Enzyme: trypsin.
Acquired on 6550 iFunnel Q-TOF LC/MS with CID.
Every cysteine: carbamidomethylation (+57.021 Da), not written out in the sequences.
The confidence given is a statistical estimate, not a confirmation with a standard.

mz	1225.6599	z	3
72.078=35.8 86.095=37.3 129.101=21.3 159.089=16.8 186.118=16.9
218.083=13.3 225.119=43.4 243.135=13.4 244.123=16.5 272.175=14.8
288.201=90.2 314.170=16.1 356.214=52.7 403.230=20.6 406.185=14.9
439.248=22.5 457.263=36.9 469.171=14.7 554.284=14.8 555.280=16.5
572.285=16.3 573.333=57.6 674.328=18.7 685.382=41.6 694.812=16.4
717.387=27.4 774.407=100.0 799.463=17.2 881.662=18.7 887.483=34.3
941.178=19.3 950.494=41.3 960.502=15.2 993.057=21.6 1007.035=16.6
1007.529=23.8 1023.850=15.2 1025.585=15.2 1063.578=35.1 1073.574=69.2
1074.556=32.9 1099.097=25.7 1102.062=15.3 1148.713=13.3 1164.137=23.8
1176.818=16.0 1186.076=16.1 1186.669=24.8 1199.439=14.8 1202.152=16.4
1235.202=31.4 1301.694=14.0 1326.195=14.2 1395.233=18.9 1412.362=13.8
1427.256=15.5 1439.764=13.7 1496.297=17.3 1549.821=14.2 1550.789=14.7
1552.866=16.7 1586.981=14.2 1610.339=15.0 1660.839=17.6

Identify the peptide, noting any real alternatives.
- [+42.0106]-SLLTDLLNLNLSDTTDKIIAEYIWIGGSGLDLR | 0.99

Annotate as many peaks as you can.
774.407  y8
288.201  y2
1073.574  y10
573.333  y5
356.214  b3
685.382  b6
950.494  b17++
86.095  immonium L/I
457.263  b4
1063.578  b19++
887.483  y9
717.387  y7
1099.097  b20++
1186.669  y11
1007.529  b18++ 13C
439.248  b4-H2O
403.230  y3
159.089  immonium W
1007.035  b18++
572.285  b5
314.170  internal IAE
1025.585  b9
554.284  b5-H2O
1301.694  b23++
243.135  b2